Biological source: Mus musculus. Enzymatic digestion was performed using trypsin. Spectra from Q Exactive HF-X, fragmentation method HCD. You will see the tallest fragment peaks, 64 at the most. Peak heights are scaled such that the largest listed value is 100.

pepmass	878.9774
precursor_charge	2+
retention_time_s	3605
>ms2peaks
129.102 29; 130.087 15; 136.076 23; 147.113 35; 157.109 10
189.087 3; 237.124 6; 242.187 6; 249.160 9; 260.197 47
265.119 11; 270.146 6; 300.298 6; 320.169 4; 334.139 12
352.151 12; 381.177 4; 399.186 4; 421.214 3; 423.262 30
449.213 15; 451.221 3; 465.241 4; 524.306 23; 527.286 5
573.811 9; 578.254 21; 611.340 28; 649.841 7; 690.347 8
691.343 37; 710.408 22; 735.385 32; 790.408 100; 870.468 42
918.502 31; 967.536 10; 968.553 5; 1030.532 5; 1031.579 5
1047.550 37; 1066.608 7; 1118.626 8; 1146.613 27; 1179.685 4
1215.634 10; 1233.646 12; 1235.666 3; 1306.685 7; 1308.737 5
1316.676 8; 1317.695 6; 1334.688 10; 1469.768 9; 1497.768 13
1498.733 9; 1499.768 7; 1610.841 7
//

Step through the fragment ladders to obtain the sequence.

With a charge of 2+, the precursor at m/z 878.9774 amounts to 1755.940 Da as a neutral molecule.

y ions: C-terminus first, starting mass water plus a proton (19.018):
y1 147.113: +128.095 = K
y2 260.197: +113.084 = L/I
y3 423.262: +163.065 = Y
y4 524.306: +101.044 = T
y5 611.340: +87.034 = S
y6 710.408: +99.068 = V
y8 967.536: +257.128 = a gap that fits A + W, or E + K (order open)
y9 1066.608: +99.072 = V
y10 1179.685: +113.077 = L/I
y11 1308.737: +129.052 = E
Step from the final y ion to the whole peptide (MH+): 448.21 = residues not identified by this step

b ladder, starting at 1.007 for a proton, read from the N-terminus:
b2 320.169: +319.162 = a gap that fits R + Y (order open)
b3 449.213: +129.044 = E
b4 578.254: +129.041 = E
b5 691.343: +113.089 = L/I
b6 790.408: +99.065 = V
b7 918.502: +128.094 = K
b8 1047.550: +129.048 = E
b9 1146.613: +99.063 = V
b10 1233.646: +87.033 = S
b11 1334.688: +101.042 = T
b12 1497.768: +163.080 = Y
b13 1610.841: +113.073 = L/I
Taking water and the last b ion from MH+ leaves 128.10 = K

Combined: <319.162>EELVKEVSTYLK. These steps give only the mass of each gap. Mass does not tell L from I, so L stands for either.

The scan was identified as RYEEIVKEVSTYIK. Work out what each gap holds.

The gap of 319.162 is RY, calculated 319.164.
Total: 1755.941 Da calculated, 1755.940 Da from the precursor.

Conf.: 0.99
Fragment assignments: {"y1-H2O": 129.102, "y1-NH3": 130.087, "Imm-Y": 136.076, "y1": 147.113, "ST internal": 189.087, "TY-CO internal": 237.124, "y2-H2O": 242.187, "y2": 260.197, "TY internal": 265.119, "b2": 320.169, "STY-H2O internal": 334.139, "STY internal": 352.151, "a3": 421.214, "y3": 423.262, "b3": 449.213, "VSTY internal": 451.221, "y4": 524.306, "b9^2+": 573.811, "b4": 578.254, "y5": 611.340, "b5": 691.343, "y6": 710.408, "b6": 790.408, "p-NH3^2+": 870.468, "b7": 918.502, "y8": 967.536, "b8": 1047.550, "y9": 1066.608, "a9": 1118.626, "b9": 1146.613, "y10": 1179.685, "b10-H2O": 1215.634, "b10": 1233.646, "y11": 1308.737, "b11-H2O": 1316.676, "b11": 1334.688, "a12": 1469.768, "b12": 1497.768, "b13": 1610.841}